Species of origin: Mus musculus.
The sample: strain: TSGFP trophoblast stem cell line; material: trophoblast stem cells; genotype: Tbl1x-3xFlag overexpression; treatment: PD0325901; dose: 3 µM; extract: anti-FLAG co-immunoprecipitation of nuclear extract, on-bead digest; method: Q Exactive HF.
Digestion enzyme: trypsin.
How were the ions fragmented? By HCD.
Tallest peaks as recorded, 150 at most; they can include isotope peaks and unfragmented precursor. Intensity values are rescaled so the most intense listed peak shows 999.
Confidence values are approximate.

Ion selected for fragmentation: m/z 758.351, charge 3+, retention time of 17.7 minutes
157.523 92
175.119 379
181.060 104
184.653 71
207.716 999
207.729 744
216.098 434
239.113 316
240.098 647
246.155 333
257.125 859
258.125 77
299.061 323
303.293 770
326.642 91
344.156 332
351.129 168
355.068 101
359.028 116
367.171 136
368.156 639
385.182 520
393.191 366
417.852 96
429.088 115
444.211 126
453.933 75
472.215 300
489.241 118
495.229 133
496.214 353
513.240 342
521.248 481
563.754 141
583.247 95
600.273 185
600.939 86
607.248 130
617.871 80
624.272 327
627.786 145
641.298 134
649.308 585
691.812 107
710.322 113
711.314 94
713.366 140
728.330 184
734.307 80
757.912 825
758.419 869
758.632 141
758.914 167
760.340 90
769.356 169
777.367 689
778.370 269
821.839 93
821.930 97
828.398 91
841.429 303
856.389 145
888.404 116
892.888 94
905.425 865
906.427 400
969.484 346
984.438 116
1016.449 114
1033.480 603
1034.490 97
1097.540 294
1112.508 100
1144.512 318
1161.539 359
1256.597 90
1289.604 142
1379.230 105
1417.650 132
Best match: SQQQQQQQQQQQQQQM[Oxidation]AR - firm, 99%
Molecular formula: C87H145N35O35S
Calculated mass: 2272.0363 Da
Explained intensity: 51%
Backbone bonds with an ion: 16 of 17
Organism: Mus musculus
Precursor neutral mass: 2272.031 Da
Order not shown by the fragments: S1-Q2
Matched peaks:
y1: 175.119
y2: 246.155
y3: 393.191
y4: 521.248
y5: 649.308
y6: 777.367
y7: 905.425
y8: 1033.480
y9: 1161.539
y10: 1289.604
y11: 1417.650
b2: 216.098
b3: 344.156
b4: 472.215
b5: 600.273
b6: 728.330
b7: 856.389
b9: 1112.508
y6-64: 713.366
y6-17: 760.340
y7-64: 841.429
y7-17: 888.404
y8-64: 969.484
y8-17: 1016.449
y9-64: 1097.540
y9-17: 1144.512
b5-17: 583.247
b6-18: 710.322
a7: 828.398
int QQ: 257.125
int QQQ: 385.182
int QQQQ: 513.240
y6 isotope: 778.370
y7 isotope: 906.427
y8 isotope: 1034.490